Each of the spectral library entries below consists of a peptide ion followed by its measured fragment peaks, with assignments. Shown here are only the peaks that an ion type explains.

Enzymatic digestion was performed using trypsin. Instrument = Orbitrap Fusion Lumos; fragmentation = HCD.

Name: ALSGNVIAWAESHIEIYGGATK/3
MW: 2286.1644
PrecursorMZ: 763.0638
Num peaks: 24
157.133 100 a2
159.091 16 Imm-W
185.128 30 b2
311.171 13 b4-H2O
358.173 17 internal SGNV
426.199 15 b5-NH3
433.239 19 y5
525.266 27 b6-NH3
542.294 19 b6
596.302 14 y6
688.347 18 y13(2+)
781.386 40 y14(2+)
816.903 57 y15(2+)
838.430 33 y8
873.444 88 y16(2+)
951.509 28 y9
1008.508 16 y19(2+)
1052.025 37 y20(2+)
1088.570 25 y10
1175.604 30 y11
1304.643 35 y12
1375.682 39 y13
1561.762 25 y14
1632.801 27 y15
Assignment confidence: very strong

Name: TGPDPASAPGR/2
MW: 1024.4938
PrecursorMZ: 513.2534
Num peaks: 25
131.081 2 a2
155.081 2 internal GP
159.076 5 b2
169.097 2 internal PA
175.118 4 y1
185.092 5 internal PD-CO
213.086 34 internal PD
256.128 4 b3
270.108 11 internal GPD
312.165 2 y3-NH3
319.175 2 y7-H2O(2+)
328.179 40 y7(2+)
329.192 9 y3
353.145 3 b4-H2O
371.155 17 b4
385.692 2 y8(2+)
400.229 6 y4
434.218 23 y9(2+)
462.729 8 y10(2+)
487.261 14 y5
504.246 3 p-H2O(2+)
558.298 9 y6
655.350 100 y7
770.376 11 y8
867.428 6 y9
Assignment confidence: very strong